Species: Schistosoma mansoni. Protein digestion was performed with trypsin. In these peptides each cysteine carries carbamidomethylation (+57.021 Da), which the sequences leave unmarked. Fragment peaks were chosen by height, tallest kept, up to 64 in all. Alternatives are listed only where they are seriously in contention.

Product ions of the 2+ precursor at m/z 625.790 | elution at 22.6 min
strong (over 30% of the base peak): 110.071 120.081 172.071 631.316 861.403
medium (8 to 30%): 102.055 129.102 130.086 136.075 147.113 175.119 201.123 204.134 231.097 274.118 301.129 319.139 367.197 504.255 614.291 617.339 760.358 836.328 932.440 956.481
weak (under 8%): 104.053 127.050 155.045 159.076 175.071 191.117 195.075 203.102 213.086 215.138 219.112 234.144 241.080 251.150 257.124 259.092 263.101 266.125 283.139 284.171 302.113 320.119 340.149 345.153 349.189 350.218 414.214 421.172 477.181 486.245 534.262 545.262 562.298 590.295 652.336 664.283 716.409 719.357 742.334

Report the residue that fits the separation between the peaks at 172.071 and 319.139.
For a gap of 147.068, the match is phenylalanine (F), with residue mass 147.068.

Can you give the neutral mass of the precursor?
That works out to 1249.565 Da: (m/z − 1.00728) × 2.

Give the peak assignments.
  631.316 y6
  120.081 imm F
  861.403 y8
  172.071 b2
  932.440 y9
  175.119 y1
  760.358 y7
  319.139 b3
  231.097 int(TE)
  301.129 b3-H2O
  102.055 imm E
  614.291 y6-NH3
  155.045 b2-NH3
  283.139 int(PGQ)
  213.086 int(TE-H2O)
  175.071 int(SS)
  534.262 y5
  302.113 b3-NH3
  219.112 int(FA)
  203.102 int(TE-CO)
  191.117 int(FA-CO)

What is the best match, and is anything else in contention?
GNFATEPGQSSR, 0.99

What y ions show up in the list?
y1, y5, y6, y7, y8 and y9.